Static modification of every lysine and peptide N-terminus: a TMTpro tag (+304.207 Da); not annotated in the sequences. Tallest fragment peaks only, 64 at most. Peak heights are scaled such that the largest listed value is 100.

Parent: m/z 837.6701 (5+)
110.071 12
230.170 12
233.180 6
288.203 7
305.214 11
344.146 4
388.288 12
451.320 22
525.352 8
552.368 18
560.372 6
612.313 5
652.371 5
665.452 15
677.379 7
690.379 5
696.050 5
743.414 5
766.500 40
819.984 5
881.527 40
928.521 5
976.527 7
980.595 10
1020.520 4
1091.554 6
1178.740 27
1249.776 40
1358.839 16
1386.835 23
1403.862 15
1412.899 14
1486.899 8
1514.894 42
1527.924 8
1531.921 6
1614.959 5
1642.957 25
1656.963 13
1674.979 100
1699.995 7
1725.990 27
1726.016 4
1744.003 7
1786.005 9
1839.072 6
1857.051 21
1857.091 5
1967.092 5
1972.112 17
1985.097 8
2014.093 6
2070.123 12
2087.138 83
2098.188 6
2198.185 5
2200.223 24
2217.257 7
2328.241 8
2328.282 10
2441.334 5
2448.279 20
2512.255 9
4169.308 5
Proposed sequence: KALQEAHQQTLDDLQAEEDKVN[Deamidated]TLTK
Assignment confidence: very high, 99%
PTMs: deamidation on N22
Chemical formula: C157[13C]28H307N39[15N]8O60
Theoretical neutral mass: 4183.3119 Da
Explained intensity: 71%
Bonds covered: 22 of 25
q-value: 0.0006
Observed mass: 4183.314 Da
Order not shown by the fragments: K1-Q4
Annotation:
110.071 12 imm. H
230.170 12 n/a
233.180 6 n/a
288.203 7 n/a
305.214 11 cleaved tag
344.146 4 internal-LDD
388.288 12 n/a
451.320 22 y1+
525.352 8 b4++
552.368 18 y2+
560.372 6 n/a
612.313 5 n/a
652.371 5 n/a
665.452 15 y3+
677.379 7 internal-EDK
690.379 5 n/a
696.050 5 n/a
743.414 5 n/a
766.500 40 y4+
819.984 5 y9-H2O++
881.527 40 y5+
928.521 5 n/a
976.527 7 n/a
980.595 10 y6+
1020.520 4 n/a
1091.554 6 n/a
1178.740 27 b5+
1249.776 40 b6+
1358.839 16 a7+
1386.835 23 b7+
1403.862 15 n/a
1412.899 14 y7+
1486.899 8 a8+
1514.894 42 b8+
1527.924 8 y8+
1531.921 6 n/a
1614.959 5 a9+
1642.957 25 b9+
1656.963 13 y9+
1674.979 100 n/a
1699.995 7 n/a
1725.990 27 b10-H2O+
1726.016 4 n/a
1744.003 7 b10+
1786.005 9 y10+
1839.072 6 b11-H2O+
1857.051 21 y11+
1857.091 5 b11+
1967.092 5 y12-H2O+
1972.112 17 b12+
1985.097 8 y12+
2014.093 6 n/a
2070.123 12 b13-NH3+
2087.138 83 b13+
2098.188 6 y13+
2198.185 5 n/a
2200.223 24 b14+
2217.257 7 n/a
2328.241 8 y15+
2328.282 10 b15+
2441.334 5 y16+
2448.279 20 n/a
2512.255 9 n/a
4169.308 5 n/a

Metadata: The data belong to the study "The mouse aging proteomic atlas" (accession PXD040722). Sample from Mus musculus. The sample was digested using trypsin. The measurements were made on Orbitrap Fusion Lumos.